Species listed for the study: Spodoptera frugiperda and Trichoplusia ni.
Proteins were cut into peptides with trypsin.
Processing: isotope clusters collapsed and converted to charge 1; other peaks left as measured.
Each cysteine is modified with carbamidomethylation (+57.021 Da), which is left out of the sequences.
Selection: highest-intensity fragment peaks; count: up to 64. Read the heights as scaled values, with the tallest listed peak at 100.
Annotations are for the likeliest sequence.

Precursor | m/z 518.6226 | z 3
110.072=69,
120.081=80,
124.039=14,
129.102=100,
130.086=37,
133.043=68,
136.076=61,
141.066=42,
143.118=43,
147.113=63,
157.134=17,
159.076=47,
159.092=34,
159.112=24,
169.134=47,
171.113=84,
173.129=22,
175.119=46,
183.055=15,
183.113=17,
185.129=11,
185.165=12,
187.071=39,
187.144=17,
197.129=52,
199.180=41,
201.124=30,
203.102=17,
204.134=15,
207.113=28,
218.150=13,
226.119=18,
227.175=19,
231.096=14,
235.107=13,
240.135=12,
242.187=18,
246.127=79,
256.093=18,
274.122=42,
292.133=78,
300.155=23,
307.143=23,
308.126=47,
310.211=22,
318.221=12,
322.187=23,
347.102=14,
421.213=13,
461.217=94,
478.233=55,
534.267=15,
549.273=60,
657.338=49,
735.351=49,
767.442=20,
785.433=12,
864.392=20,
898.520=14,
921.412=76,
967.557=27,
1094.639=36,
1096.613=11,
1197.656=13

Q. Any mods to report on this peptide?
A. None.

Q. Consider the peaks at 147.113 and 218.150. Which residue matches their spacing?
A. The match is alanine (A): gap 71.037, residue mass 71.037.

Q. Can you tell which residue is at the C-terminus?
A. Lysine, written K.

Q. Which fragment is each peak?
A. 147.113 is y1, 218.150 is y2, 767.442 is y7, 967.557 is y9, 1197.656 is y11, 171.113 is b2, 129.102 is y1-H2O, 130.086 is y1-NH3, 201.124 is y2-NH3, 240.135 is b3-H2O, 143.118 is a2, 110.072 is Imm-H

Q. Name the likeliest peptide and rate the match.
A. IGSVTESIDAHLLAK, firm, 99%

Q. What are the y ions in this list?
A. y1, y2, y7, y9 and y11.

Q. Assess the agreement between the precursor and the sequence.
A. The error is -0.1 ppm, given a calculated m/z of 518.6226.

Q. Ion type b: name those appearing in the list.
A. b2.

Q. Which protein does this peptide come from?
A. Enolase (LOC118269470, A0A9R0D522, Spodoptera frugiperda), residues 361 to 375; number of other genes with the same peptide: 4.